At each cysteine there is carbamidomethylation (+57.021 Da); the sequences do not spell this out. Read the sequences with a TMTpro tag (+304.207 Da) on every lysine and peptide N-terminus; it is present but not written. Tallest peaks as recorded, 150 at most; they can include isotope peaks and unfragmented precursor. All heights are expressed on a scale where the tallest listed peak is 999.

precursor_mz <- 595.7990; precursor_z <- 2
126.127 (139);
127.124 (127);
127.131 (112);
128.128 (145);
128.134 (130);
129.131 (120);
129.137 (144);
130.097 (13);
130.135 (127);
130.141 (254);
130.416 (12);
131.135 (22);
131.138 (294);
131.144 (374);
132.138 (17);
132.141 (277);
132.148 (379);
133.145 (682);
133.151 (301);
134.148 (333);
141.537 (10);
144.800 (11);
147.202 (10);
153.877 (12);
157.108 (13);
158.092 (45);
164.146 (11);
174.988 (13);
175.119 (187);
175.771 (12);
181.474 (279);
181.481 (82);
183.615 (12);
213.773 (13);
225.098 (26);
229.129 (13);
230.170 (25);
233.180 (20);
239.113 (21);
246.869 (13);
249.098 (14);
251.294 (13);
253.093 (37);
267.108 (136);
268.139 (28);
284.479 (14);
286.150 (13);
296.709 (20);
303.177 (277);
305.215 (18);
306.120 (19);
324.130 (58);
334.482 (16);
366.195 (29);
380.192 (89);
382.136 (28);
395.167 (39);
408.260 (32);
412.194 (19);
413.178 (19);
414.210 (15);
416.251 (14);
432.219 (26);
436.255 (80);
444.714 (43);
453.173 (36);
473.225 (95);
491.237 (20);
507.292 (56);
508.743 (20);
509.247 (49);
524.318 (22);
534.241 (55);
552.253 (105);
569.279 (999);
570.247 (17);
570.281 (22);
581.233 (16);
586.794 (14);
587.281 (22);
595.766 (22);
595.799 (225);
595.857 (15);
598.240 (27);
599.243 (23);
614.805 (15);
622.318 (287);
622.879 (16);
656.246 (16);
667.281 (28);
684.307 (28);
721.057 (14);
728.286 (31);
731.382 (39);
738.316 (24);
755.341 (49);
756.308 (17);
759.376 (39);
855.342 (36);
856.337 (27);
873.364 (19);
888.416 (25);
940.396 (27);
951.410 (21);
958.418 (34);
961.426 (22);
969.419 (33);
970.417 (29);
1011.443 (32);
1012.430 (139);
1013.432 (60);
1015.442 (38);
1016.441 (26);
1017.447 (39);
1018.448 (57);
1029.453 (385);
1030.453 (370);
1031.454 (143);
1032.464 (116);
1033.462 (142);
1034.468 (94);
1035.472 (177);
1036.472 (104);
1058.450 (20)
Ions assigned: 175.12 y1 +R; 303.18 y3 +GA; 432.22 y4 +E; 569.28 y5 +H; 684.31 y6 +D; 755.34 y7 +A; 436.26 b1 +M; 507.29 b2 +A; 622.32 b3 +D; 759.38 b4 +H; 380.19 b4(2+); 888.42 b5 +E; 444.71 b5(2+); 473.23 b6(2+) +G; 508.74 b7(2+) +A; 157.11 y1-H2O; 158.09 y1-NH3; 229.13 y2-NH3; 286.15 y3-NH3; 414.21 y4-H2O; 552.25 y5-NH3; 667.28 y6-NH3; 738.32 y7-NH3; 408.26 a1; 731.38 a4; 586.79 parent-H2O(2+); 587.28 parent-NH3(2+); 595.80 parent(2+); 225.10 int(DH-CO); 239.11 int(HE-CO); 249.10 int(HE-H2O); 253.09 int(DH); 267.11 int(HE); 324.13 int(ADH); 382.14 int(DHE); 395.17 int(HEGA); 453.17 int(ADHE); 305.22 cleaved tag; 126.13 reporter ion; 127.12 reporter ion; 127.13 reporter ion; 128.13 reporter ion; 128.13 reporter ion; 129.13 reporter ion; 129.14 reporter ion; 130.14 reporter ion; 130.14 reporter ion; 131.14 reporter ion; 131.14 reporter ion; 131.14 reporter ion; 132.14 reporter ion; 132.14 reporter ion; 132.15 reporter ion; 133.15 reporter ion; 133.15 reporter ion; 134.15 reporter ion; 570.28 y5 iso1
Assignment: MADHEGAR [near certain]
Formula: C42[13C]7H80N14[15N]2O16S | Monoisotopic mass: 1189.5834 Da | Precursor mass error: +0.0 ppm | Intensity explained: 69% | Taxon: Mus musculus | Precursor neutral mass: 1189.583 Da

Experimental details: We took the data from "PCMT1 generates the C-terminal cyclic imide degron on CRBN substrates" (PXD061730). Species in the dataset: Homo sapiens and Mus musculus. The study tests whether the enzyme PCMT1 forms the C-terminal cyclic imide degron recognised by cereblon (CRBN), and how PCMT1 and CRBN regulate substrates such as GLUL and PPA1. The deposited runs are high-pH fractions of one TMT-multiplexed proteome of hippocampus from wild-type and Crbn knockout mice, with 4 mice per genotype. Sample details: run type: fraction series; material: hippocampus; tmt channels: wild type and Crbn knockout mice (4 each); fraction: 7. Proteolysis: trypsin. How were the spectra acquired? On Orbitrap Eclipse, using HCD.